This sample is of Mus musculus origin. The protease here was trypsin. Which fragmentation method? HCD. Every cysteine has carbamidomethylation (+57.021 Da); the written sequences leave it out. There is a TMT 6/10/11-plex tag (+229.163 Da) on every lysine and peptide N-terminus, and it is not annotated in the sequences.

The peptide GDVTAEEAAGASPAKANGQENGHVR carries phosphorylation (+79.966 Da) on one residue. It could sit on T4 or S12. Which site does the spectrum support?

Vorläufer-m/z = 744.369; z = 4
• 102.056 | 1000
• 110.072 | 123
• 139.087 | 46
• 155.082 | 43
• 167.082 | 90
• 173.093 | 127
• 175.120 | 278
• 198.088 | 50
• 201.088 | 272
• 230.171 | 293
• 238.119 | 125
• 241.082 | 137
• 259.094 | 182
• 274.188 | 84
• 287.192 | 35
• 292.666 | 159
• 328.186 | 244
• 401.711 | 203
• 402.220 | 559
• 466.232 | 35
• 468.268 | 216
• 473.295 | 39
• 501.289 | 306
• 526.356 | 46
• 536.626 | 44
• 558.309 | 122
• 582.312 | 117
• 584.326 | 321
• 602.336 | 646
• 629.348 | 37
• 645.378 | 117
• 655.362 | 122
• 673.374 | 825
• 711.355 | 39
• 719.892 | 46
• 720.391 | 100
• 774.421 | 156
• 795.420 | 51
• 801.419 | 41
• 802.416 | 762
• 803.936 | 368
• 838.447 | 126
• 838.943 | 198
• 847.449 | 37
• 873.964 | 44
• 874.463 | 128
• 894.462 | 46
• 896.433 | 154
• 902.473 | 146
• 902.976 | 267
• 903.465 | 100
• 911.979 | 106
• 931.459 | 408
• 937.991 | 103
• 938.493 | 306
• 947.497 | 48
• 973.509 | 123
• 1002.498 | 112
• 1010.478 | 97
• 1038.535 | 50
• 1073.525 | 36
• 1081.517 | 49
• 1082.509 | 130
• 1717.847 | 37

The site of modification is S12; the peptide is GDVTAEEAAGAS[Phospho]PAKANGQENGHVR. The ions b4 at 602.336, b5 at 673.374 and b6 at 802.416 fit S12 and not T4.

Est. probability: 99%
Peak labels:
| m/z | ion |
|---|---|
| 175.120 | y1 +R |
| 274.188 | y2 +V |
| 468.268 | y4 +GH |
| 582.312 | y5 +N |
| 711.355 | y6 +E |
| 896.433 | y8 +GQ |
| 1010.478 | y9 +N |
| 1081.517 | y10 +A |
| 719.892 | y11(2+) +K |
| 803.936 | y13(2+) +PA |
| 287.192 | b1 +G |
| 402.220 | b2 +D |
| 501.289 | b3 +V |
| 602.336 | b4 +T |
| 673.374 | b5 +A |
| 802.416 | b6 +E |
| 931.459 | b7 +E |
| 1002.498 | b8 +A |
| 1073.525 | b9 +A |
| 795.420 | y13-17(2+) |
| 838.447 | y14-98(2+) |
| 873.964 | y15-98(2+) |
| 902.473 | y16-98(2+) |
| 937.991 | y17-98(2+) |
| 973.509 | y18-98(2+) |
| 584.326 | b4-18 |
| 655.362 | b5-18 |
| 473.295 | a3 |
| 645.378 | a5 |
| 774.421 | a6 |
| 903.465 | a7 |
| 155.082 | TA-18 internal |
| 173.093 | TA internal |
| 201.088 | AE internal |
| 241.082 | EE-18 internal |
| 259.094 | EE internal |
| 526.356 | PAK internal |
| 102.056 | imm(E) |
| 110.072 | imm(H) |
| 230.171 | cleaved tag |
| 838.943 | y14-98(2+) iso1 |
| 902.976 | y16-98(2+) iso1 |